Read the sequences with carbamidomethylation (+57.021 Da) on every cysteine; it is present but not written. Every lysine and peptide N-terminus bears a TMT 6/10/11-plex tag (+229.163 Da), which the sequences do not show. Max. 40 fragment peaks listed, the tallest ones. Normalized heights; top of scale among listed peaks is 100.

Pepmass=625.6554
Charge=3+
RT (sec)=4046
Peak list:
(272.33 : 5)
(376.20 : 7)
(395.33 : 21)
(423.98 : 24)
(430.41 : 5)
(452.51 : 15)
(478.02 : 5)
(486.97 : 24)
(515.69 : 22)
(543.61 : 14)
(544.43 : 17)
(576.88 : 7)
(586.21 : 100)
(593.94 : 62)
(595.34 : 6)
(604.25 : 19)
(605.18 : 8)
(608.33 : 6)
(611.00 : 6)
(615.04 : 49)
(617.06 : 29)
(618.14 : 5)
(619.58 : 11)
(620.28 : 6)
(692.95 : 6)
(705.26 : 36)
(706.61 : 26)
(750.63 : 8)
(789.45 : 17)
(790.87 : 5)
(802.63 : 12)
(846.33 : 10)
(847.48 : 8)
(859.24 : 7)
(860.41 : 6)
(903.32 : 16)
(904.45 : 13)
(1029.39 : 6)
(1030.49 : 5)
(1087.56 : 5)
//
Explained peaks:
* 789.45 = y(7)
* 395.33 = y(7)²⁺
* 846.33 = y(8)
* 423.98 = y(8)²⁺
* 903.32 = y(9)
* 452.51 = y(9)²⁺
* 692.95 = y(14)²⁺
* 604.25 = b(4)
* 705.26 = b(5)
* 859.24 = b(7)
* 486.97 = b(8)²⁺
* 1029.39 = b(9)
* 515.69 = b(9)²⁺
* 543.61 = b(10)²⁺
* 802.63 = b(15)²⁺
* 376.20 = a(2)
* 586.21 = y(12)²⁺ or b(4)-H2O
* 619.58 = parent-H2O³⁺
* 605.18 = b(4) 13C
Putative peptide: SSSLTPGLGGPDSM[Oxidation]APR
Reliability: 0.99
Modifications: oxidation on M14; Chemical formula: C75[13C]4H132N21[15N]O28S; Error: +2.0 ppm; Matched intensity: 57%; Cleavages seen: 8 of 16; Order not fixed by the main ion series: S1-S3, P6-G7, P11-A15, P16-R17

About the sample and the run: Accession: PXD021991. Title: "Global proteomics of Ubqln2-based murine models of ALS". Species listed for the study: Homo sapiens and Mus musculus. Sample conditions: material: hippocampus; tmt channels: Ubqln2 knockout and wild type littermates mixed; method: TMT10-plex SPS-MS3, Orbitrap Fusion; fraction: 4. Cleavage enzyme: trypsin. The experiment used CID for fragmentation. Fragments were measured at unit resolution, so match them within 0.5 m/z.